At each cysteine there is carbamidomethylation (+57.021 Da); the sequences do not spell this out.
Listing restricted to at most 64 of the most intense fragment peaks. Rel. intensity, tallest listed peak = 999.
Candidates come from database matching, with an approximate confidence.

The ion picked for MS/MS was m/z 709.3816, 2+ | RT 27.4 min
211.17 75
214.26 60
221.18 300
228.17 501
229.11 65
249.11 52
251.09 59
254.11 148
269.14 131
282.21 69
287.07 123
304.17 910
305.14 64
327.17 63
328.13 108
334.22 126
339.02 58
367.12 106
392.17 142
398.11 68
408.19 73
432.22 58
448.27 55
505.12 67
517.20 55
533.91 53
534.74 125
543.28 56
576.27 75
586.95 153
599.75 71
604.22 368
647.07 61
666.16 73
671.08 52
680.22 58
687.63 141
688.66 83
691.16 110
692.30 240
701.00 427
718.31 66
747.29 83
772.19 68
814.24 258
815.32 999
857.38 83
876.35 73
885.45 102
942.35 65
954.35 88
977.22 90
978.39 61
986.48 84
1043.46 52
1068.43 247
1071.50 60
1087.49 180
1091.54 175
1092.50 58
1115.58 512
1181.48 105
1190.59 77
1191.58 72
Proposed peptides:
1. GYLNRPQLTAER: 99%
Elemental formula: C61H100N20O19
Monoisotopic mass: 1416.7474 Da
Precursor error: +0.9 ppm
Protein: Surfactin synthase subunit 2 (srfAB, Q04747)
Residues: 1853-1864
Ion assignments: b2 = 221.18; y2-NH3 = 287.07; y2 = 304.17; b3 = 334.22; b4 = 448.27; a5 = 576.27; b5 = 604.22; y7 = 814.24; b8 = 942.35; b9 = 1043.46

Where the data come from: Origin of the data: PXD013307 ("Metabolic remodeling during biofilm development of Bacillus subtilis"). Sampled organism(s): Bacillus subtilis subsp. subtilis NCIB 3610 = ATCC 6051 = DSM 10. Recorded for this sample: strain: NCIB 3610; material: pellicle biofilm cells; time: 28 h. Protease used: trypsin. MS2 fragmentation method: HCD. MS2 resolution: low (0.5 m/z tolerance).